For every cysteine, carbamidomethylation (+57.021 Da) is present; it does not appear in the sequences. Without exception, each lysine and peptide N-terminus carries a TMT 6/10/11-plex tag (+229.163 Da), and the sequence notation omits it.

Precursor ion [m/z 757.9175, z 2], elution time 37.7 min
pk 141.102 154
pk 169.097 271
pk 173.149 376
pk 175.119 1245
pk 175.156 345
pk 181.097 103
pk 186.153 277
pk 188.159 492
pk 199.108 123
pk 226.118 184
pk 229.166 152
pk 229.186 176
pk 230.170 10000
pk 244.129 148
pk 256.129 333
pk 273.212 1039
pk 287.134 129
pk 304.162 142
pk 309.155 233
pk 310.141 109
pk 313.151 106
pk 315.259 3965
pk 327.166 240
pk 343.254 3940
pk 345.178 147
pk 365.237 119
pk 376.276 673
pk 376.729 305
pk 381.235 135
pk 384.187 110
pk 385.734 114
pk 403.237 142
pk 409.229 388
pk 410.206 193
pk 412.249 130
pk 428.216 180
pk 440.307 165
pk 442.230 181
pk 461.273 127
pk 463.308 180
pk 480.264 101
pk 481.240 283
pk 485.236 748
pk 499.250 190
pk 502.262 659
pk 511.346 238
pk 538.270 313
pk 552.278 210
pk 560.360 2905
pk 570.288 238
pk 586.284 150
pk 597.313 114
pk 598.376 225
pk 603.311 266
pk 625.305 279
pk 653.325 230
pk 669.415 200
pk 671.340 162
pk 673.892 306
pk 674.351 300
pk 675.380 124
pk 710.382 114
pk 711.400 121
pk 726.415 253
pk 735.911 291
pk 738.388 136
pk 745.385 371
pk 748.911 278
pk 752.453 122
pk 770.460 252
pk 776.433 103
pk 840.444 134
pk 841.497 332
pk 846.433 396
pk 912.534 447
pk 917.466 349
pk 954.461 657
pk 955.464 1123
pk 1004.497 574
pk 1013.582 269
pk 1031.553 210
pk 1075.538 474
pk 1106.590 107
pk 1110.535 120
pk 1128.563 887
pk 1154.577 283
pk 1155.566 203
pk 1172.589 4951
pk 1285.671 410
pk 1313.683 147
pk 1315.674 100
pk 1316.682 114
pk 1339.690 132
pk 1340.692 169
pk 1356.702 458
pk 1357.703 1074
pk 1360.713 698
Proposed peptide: LPASATAATPTER 0.90
Mods: only the fixed ones | Calculated monoisotopic mass: 1513.8303 Da | Precursor error: -6.5 ppm | Explained intensity: 65% | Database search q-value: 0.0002 | Protein match: Zinc finger protein 771 (Znf771, Q8BJ90)
Fragment ions:
230.17 → intact tag
1172.59 → y12
315.26 → a1
343.25 → b1
175.12 → y1
485.24 → y4-NH3
502.26 → y4
1004.50 → y10
1075.54 → y11
912.53 → b8
846.43 → y8
745.39 → y7
917.47 → y9
256.13 → internal PAS
841.50 → b7
538.27 → y11^2
674.35 → y6
1154.58 → y12-H2O
748.91 → p-H2O^2
169.10 → internal PA
1013.58 → b9
603.31 → y5
770.46 → b6
327.17 → internal PASA
511.35 → b3
598.38 → b4
1155.57 → y12-NH3
669.42 → b5
499.25 → internal PASATA
226.12 → internal ATA-H2O
428.22 → internal PASAT
440.31 → b2
141.10 → internal PA-CO
586.28 → y5-NH3
244.13 → internal ATA
345.18 → internal TAAT
304.16 → y2
287.13 → y2-NH3
199.11 → internal TP
752.45 → b6-H2O
181.10 → internal TP-H2O

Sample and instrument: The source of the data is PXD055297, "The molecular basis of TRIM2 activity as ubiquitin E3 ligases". The study covers Homo sapiens and Mus musculus. Sample conditions: method: TMT isobaric labelling, high pH reversed-phase fractionation, nanoLC-MS/MS DDA; fraction: fraction 10. Proteolysis: trypsin. Fragmentation was done with HCD.